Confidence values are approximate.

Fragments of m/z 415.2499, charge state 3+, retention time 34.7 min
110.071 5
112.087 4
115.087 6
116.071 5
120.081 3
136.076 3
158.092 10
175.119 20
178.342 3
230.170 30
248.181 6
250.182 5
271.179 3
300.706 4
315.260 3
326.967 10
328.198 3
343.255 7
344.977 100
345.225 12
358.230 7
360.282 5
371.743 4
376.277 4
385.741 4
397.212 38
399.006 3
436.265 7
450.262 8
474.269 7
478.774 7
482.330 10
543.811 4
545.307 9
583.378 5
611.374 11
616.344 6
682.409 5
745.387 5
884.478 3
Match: [TMT6plex]-LREAAEGLR, 0.99
Mods: a TMT 6/10/11-plex tag on the N-terminus | Theoretical neutral mass: 1242.7247 Da | Precursor mass error: +2.5 ppm | Cleavages seen: 8 of 8 | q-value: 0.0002
Peak assignments:
m/z 175.119: y1
m/z 345.225: y3
m/z 474.269: y4
m/z 545.307: y5
m/z 616.344: y6
m/z 745.387: y7
m/z 343.255: b1
m/z 250.182: b2++
m/z 385.741: b5++
m/z 450.262: b6++
m/z 478.774: b7++
m/z 158.092: y1-NH3
m/z 271.179: y2-NH3
m/z 328.198: y3-NH3
m/z 482.330: b2-NH3
m/z 611.374: b3-NH3
m/z 682.409: b4-NH3
m/z 315.260: a1
m/z 112.087: immonium R-NH3
m/z 230.170: tag ion

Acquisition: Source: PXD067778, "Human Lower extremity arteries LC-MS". The sample was obtained from Homo sapiens. Sample details: material: lower extremity artery. The digest was prepared with trypsin. Peptides were fragmented with HCD and the spectra were recorded on TripleTOF 5600.